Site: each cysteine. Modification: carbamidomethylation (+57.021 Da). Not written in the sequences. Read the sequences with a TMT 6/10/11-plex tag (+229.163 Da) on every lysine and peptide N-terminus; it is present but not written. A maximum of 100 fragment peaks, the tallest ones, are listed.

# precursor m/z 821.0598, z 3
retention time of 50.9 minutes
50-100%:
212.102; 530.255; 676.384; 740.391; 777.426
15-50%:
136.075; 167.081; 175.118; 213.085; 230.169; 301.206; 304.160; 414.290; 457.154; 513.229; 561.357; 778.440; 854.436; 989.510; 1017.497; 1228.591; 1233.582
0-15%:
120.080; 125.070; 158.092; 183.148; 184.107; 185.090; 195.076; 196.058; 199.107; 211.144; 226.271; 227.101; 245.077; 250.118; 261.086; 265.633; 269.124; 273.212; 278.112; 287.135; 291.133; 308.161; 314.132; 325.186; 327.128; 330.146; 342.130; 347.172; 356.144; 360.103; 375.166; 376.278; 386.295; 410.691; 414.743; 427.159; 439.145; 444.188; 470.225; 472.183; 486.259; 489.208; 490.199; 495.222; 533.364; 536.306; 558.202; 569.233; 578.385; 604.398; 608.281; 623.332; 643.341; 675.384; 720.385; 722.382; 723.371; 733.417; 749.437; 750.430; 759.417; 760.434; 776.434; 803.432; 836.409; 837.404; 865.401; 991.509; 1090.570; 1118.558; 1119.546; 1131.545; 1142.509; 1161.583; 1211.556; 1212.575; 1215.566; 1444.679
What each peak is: 175.12 -> y1+ +R; 304.16 -> y2+ +E; 530.26 -> y4+ +PE; 265.63 -> y4++; 643.34 -> y5+ +L; 740.39 -> y6+ +P; 854.44 -> y7+ +N; 1017.50 -> y8+ +Y; 1131.55 -> y9+ +N; 1228.59 -> y10+ +P; 301.21 -> b1+ +A; 414.29 -> b2+ +I; 561.36 -> b3+ +F; 676.38 -> b4+ +D; 777.43 -> b5+ +T; 989.51 -> b7+ +PD; 1118.56 -> b8+ +E; 1233.58 -> b9+ +D; 1444.68 -> b11+ +PN; 158.09 -> y1-NH3+; 287.14 -> y2-NH3+; 513.23 -> y4-NH3+; 722.38 -> y6-H2O+; 723.37 -> y6-NH3+; 837.40 -> y7-NH3+; 1211.56 -> y10-NH3+; 759.42 -> b5-H2O+; 1215.57 -> b9-H2O+; 273.21 -> a1+; 386.30 -> a2+; 533.36 -> a3+; 749.44 -> a5+; 183.15 -> PL-CO internal; 184.11 -> PN-CO internal; 185.09 -> PD-CO internal; 199.11 -> TP internal; 211.14 -> PL internal; 212.10 -> PN internal; 213.09 -> PD internal; 227.10 -> PE internal; 245.08 -> DE internal; 250.12 -> NY-CO internal; 278.11 -> NY internal; 314.13 -> DTP internal; 325.19 -> NPL internal; 327.13 -> DPN internal; 342.13 -> PDE internal; 356.14 -> PEE internal; 360.10 -> DED internal; 375.17 -> PNY internal; 457.15 -> PDED internal; 489.21 -> PNYN internal; 120.08 -> imm F; 136.08 -> imm Y; 230.17 -> tag ion
Rank 1: AIFDTPDEDPNYNPLPEER, high
Modifications: only the fixed ones
Explained intensity: 83%
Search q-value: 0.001
Organism: Homo sapiens
Measured neutral mass: 2460.158 Da

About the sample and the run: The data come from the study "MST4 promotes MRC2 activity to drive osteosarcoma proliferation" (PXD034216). Source species: Homo sapiens. Recorded for this sample: strain: SaOS-2; material: osteosarcoma cells; tmt mix: MST4 overexpression and empty vector control, three replicates each. Digested with trypsin. These are HCD spectra acquired on Orbitrap Fusion.